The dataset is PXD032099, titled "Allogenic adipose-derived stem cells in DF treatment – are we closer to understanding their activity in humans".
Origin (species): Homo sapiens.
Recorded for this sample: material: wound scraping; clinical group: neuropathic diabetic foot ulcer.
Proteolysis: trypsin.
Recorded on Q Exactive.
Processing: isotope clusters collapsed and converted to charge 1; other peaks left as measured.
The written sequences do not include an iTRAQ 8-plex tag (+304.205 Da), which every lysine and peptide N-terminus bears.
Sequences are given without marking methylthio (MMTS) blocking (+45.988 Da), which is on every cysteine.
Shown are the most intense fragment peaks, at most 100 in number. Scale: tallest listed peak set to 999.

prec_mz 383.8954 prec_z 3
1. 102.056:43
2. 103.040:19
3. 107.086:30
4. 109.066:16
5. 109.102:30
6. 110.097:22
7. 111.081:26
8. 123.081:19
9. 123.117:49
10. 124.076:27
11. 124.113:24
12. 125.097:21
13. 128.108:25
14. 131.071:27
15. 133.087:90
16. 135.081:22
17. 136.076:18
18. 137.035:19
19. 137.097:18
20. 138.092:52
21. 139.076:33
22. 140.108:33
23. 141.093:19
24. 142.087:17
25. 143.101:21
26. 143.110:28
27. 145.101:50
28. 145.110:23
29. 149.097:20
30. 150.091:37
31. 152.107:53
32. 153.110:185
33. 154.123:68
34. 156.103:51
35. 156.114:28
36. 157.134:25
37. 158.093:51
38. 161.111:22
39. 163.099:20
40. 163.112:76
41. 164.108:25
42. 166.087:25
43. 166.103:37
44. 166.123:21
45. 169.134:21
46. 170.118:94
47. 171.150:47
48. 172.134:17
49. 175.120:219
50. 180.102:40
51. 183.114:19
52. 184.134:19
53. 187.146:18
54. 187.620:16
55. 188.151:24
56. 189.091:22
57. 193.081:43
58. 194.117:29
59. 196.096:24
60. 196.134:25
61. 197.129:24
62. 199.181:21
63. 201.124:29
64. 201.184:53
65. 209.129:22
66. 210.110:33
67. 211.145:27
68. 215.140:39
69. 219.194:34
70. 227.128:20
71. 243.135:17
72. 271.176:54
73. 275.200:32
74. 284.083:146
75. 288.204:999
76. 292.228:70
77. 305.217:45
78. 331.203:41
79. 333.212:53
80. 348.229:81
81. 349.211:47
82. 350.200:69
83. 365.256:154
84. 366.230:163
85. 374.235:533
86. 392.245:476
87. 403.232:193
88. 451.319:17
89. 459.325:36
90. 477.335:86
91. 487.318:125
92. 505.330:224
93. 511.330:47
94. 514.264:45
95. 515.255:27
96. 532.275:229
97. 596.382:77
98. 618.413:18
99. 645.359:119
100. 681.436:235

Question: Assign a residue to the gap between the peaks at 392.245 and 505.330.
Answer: The interval measures 113.085 and matches leucine or isoleucine (L/I), residue mass 113.084.

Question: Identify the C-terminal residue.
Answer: The residue is arginine (R).

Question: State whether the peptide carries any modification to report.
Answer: Yes, specifically deamidation on N5.

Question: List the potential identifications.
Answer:
#1 SILEN(deam)LR, probability 98%

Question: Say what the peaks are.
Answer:
immonium E: 102.056
y1-NH3: 158.093
y1: 175.120
int(LE-CO): 215.140
int(LE): 243.135
y2-NH3: 271.176
y2: 288.204
tag ion: 305.217
b1: 392.245
y3: 403.232
a2: 477.335
b2-H2O: 487.318
b2: 505.330
y4-H2O: 514.264
y4: 532.275
b3: 618.413
y5: 645.359

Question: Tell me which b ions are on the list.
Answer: b1, b2 and b3.

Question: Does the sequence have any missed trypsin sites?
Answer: No missed cleavages.

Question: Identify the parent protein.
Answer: Fibrinogen beta chain (FGB, P02675), residues 200 to 206.